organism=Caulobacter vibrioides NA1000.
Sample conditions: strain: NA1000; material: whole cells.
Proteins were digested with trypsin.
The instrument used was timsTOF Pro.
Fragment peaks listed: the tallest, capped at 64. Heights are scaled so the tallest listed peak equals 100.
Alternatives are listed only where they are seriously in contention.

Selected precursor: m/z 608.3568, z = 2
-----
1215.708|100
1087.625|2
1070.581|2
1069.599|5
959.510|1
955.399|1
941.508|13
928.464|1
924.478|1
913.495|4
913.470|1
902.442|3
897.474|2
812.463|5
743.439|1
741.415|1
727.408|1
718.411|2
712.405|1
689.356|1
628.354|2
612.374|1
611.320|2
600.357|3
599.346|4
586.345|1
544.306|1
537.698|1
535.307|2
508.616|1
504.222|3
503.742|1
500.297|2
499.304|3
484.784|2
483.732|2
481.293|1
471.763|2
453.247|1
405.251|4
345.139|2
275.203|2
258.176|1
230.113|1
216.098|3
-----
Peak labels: prec 1215.708; b8 941.508; b7 812.463; b9 1069.599; prec-H2O++ 599.346; b4 499.304; b5-NH3 611.320; b9++ 535.307; y2 275.203; b2 230.113; b4-H2O 481.293; b8-NH3 924.478; b6 741.415
Plausible peptides:
- TQLREIAEKK, probability 99%
Elemental formula: C52H94N16O17
Calculated mass: 1214.6983 Da
Share of listed intensity explained: 71%
Cleavages seen: 6 of 9
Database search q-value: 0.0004
From protein: Large ribosomal subunit protein uL11 (rplK, B8H0P4)
Protein positions: 104-113
Taxon: Caulobacter vibrioides
Observed mass: 1214.699 Da
Order not shown by the fragments: T1-Q2, L3-R4, E5-I6